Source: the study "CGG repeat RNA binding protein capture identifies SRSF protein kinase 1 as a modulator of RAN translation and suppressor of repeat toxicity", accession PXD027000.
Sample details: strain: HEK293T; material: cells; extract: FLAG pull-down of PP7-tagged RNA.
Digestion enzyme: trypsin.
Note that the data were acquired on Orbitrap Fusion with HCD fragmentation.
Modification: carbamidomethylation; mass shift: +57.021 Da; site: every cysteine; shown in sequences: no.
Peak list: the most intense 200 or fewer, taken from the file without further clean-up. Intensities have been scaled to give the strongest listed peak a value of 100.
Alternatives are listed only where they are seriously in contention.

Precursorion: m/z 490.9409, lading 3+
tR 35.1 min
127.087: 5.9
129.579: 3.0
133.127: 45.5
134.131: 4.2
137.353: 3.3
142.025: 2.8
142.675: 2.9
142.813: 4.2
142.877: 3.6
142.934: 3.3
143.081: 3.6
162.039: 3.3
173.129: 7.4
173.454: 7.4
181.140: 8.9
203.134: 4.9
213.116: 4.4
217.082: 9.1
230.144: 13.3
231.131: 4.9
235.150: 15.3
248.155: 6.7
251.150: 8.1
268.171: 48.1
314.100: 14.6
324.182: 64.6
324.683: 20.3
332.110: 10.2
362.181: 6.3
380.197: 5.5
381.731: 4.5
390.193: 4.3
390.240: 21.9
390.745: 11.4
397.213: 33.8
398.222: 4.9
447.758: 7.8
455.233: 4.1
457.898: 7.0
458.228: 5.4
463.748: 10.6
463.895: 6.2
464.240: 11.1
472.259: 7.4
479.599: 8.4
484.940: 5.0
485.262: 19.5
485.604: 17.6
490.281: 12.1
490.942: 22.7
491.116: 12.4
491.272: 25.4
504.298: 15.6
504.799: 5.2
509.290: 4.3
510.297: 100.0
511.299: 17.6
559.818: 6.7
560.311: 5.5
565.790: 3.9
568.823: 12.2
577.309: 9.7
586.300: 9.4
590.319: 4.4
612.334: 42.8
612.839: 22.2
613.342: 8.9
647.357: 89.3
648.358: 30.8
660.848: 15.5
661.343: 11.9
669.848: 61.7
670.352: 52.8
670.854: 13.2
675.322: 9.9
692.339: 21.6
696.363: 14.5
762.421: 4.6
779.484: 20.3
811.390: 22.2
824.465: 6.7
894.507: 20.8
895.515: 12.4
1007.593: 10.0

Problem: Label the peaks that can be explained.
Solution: 181.140 y1 +R(+6) | 268.171 y2 +S | 397.213 y3 +E | 510.297 y4 +L | 647.357 y5 +H | 324.182 y5(2+) | 779.484 y6 +K(+4) | 390.240 y6(2+) | 894.507 y7 +D | 447.758 y7(2+) | 1007.593 y8 +L | 504.298 y8(2+) | 568.823 y9(2+) +E | 612.334 y10(2+) +S | 669.848 y11(2+) +D | 248.155 b2 +K(+4)D | 577.309 b5 +SEL | 692.339 b6 +D | 824.465 b7 +K(+4) | 251.150 y2-NH3 | 381.731 y6-NH3(2+) | 559.818 y9-H2O(2+) | 560.311 y9-NH3(2+) | 660.848 y11-H2O(2+) | 230.144 b2-H2O | 231.131 b2-NH3 | 675.322 b6-NH3 | 472.259 b8-H2O(2+) | 484.940 p-H2O(3+) | 485.262 p-NH3(3+) | 490.942 p(3+) | 217.082 SE internal | 314.100 DSE-H2O internal | 332.110 DSE internal | 490.281 ELDK(+4) internal | 324.683 y5(2+) 13C | 390.745 y6(2+) 13C | 491.272 p(3+) 13C | 504.799 y8(2+) 13C | 511.299 y4 13C | 612.839 y10(2+) 13C | 613.342 y10(2+) 13C2 | 648.358 y5 13C | 670.352 y11(2+) 13C | 670.854 y11(2+) 13C2 | 895.515 y7 13C

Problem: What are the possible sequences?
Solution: K(+4)DSELDK(+4)HLESR(+6) [99%]

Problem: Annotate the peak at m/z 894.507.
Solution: At m/z 894.507: y7, corresponding to the last 7 residues (DKHLESR), charge 1+.

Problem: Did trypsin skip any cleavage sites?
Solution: None were missed.

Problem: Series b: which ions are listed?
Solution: b2, b5, b6 and b7.

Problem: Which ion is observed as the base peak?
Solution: m/z 510.297 is assigned as y4, that is, the last 4 residues (LESR), charge 1+.